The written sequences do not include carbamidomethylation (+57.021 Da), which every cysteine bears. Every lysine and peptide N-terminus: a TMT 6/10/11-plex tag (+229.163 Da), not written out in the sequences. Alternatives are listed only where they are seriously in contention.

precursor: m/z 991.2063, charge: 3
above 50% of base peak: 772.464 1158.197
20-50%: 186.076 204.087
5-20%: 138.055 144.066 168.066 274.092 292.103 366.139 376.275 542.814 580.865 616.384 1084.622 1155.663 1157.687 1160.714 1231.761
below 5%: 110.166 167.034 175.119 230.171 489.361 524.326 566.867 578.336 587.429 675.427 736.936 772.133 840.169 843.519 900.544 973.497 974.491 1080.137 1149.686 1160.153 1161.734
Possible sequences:
1. KFQQGIAPS[+656.2276]GPAGELK | 90%
Mods: O-linked sugar of composition HexNAc1Hex1NeuAc1 on S9 | Calculated monoisotopic mass: 2970.5894 Da | Explained intensity: 90% | Bond coverage: 9 of 15 | Order taken from the database: F2-G5, P8-S9, P11-A12, G13-E14
Marked peaks: {"y1+": 376.275, "y2+": 489.361, "y4+": 675.427, "y6+": 843.519, "y7+": 900.544, "y9+": 1084.622, "y9++": 542.814, "y10+": 1155.663, "y10++": 578.336, "b1+": 587.429, "b5++": 524.326, "b6+": 1160.714, "b6++": 580.865, "b7+": 1231.761, "b7++": 616.384, "b10++": 736.936, "HexNAc fragment": 138.055, "HexNAc fragment": 144.066, "HexNAc-2H2O": 168.066, "HexNAc-H2O": 186.076, "HexNAc": 204.087, "NeuAc-H2O": 274.092, "NeuAc": 292.103, "HexHexNAc": 366.139, "Y0+++": 772.464, "Y1+++": 840.169, "Y0++": 1158.197, "whole tag": 230.171}

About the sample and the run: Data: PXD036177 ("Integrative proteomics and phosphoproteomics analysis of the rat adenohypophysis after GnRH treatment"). The sample under study is from Rattus norvegicus. Conditions of this sample: material: adenohypophysis; multiplexed conditions: negative control and GnRH (gonadorelin) treated. Enzyme used for proteolysis: trypsin. How were the spectra acquired? On Q Exactive HF, using HCD.